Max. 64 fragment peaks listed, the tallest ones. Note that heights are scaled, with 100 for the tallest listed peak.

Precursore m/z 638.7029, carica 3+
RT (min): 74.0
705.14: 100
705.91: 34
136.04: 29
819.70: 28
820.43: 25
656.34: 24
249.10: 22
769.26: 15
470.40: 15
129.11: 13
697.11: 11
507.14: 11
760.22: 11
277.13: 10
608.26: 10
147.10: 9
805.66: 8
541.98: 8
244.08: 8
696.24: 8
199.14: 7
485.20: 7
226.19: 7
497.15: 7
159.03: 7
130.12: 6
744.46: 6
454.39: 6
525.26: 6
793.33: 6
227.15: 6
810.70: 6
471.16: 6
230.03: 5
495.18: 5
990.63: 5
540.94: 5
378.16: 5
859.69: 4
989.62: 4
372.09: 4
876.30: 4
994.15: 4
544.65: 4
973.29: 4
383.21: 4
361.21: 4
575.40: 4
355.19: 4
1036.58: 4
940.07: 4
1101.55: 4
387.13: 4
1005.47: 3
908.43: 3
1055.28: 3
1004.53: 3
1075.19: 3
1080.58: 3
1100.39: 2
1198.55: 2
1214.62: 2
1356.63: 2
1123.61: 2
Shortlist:
  YLTQPPIILNSVRFPR (0.99)
PTMs: none
Molecular formula: C90H144N24O22
Calculated monoisotopic mass: 1913.0887 Da
Precursor error: -1.0 ppm
Bonds covered: 7 of 15
Species: Xenopus laevis
Fragment assignments: y12^2 705.14 | Y immonium 136.04 | y14^2 819.70 | y11^2 or y5-H2O 656.34 | a2 249.10 | y13^2 769.26 | y12^3 470.40 | y13-H2O^3 507.14 | y13-H2O^2 760.22 | b2 277.13 | y10^2 608.26 | y6-NH3 744.46 | b3 378.16 | y15^2 876.30 | y4 575.40 | y9 1101.55 | y10 1214.62

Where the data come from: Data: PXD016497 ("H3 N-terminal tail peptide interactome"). Species: Xenopus laevis. The sample: material: egg extract; extract: biotinylated H3.3 N-terminal tail peptide pull-down, streptavidin beads. Cleaved with trypsin. The instrument in this experiment was Orbitrap Fusion; ions were fragmented by HCD. Fragment masses are of low resolution, good to about 0.5 m/z.